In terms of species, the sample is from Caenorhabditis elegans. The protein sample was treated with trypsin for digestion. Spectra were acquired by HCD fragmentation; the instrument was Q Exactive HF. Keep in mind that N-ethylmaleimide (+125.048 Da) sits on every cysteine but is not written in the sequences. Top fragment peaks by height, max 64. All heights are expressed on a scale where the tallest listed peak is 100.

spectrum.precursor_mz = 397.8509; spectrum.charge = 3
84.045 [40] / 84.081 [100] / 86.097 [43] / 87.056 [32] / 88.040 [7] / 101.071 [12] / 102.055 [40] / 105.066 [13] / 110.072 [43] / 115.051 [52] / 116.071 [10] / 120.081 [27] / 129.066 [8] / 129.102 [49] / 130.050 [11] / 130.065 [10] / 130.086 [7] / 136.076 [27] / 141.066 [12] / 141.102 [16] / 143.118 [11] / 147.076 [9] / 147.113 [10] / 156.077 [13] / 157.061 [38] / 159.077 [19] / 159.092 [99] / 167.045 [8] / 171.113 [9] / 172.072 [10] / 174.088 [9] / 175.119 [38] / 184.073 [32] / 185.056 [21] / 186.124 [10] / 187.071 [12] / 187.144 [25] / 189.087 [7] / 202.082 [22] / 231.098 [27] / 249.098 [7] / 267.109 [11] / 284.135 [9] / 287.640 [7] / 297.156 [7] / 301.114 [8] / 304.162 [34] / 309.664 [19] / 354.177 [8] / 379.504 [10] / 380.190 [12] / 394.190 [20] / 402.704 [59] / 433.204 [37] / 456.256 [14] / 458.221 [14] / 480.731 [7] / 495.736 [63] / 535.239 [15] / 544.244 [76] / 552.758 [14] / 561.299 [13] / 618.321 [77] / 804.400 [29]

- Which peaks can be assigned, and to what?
  y1 +R at 175.12; y2 +E at 304.16; y3 +E at 433.20; y4 +K at 561.30; y5 +G at 618.32; y5++ at 309.66; y6 +W at 804.40; y6++ at 402.70; y8++ +GE at 495.74; y9++ +N at 552.76; b2 +SN at 202.08; y6-NH3++ at 394.19; y7-H2O++ at 458.22; y9-NH3++ at 544.24; b2-H2O at 184.07; b2-NH3 at 185.06; a2 at 174.09; internal-GE-CO at 159.08; internal-NG at 172.07; internal-GK at 186.12; internal-GE at 187.07; internal-NGE at 301.11; imm E-H2O at 84.05; imm K-NH3 at 84.08; imm N at 87.06; imm E at 102.06; imm W at 159.09

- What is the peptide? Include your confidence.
  SNGEWGKEER [near certain]

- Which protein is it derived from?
  32 kDa beta-galactoside-binding lectin (lec-1, P36573), residues 75 to 84.